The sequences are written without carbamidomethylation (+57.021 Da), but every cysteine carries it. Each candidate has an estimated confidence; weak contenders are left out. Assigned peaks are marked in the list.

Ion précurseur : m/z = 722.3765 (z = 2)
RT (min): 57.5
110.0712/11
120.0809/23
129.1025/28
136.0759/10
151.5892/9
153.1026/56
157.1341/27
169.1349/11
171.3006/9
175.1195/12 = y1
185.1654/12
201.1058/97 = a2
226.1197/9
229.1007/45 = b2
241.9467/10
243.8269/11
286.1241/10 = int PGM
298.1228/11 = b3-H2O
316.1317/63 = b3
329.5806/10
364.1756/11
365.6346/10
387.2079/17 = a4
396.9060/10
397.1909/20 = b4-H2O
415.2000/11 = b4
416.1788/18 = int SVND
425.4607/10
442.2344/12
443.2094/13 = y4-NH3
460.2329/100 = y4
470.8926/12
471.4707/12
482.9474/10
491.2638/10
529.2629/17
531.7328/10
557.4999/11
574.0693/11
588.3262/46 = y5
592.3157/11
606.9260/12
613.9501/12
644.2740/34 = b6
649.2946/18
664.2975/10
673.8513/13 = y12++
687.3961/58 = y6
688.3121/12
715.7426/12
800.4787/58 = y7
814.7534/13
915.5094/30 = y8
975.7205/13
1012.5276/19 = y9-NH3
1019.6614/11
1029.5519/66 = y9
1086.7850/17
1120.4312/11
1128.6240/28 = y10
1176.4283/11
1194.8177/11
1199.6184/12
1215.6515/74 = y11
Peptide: PMSVNDIVKPGMR
P(correct): 99%
Alternatives: none
Calculated monoisotopic mass: 1442.7374 Da
Precursor mass error: +0.7 ppm
Share of listed intensity explained: 60%
Backbone bonds with an ion: 10 of 12
Protein match: DnaJ homolog subfamily B member 4 (DNAJB4, Q9UDY4)
Protein's organism: Homo sapiens
Measured neutral mass: 1442.738 Da
Order not shown by the fragments: P10-M12

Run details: The sample comes from Homo sapiens. Sample details: clinical group: histologically normal; time: adult; material: colon; extract: basic reversed-phase peptide fractionation; method: basic reversed-phase fractionation, LTQ Orbitrap Elite; fraction: 22. For these spectra the fragmentation method was HCD.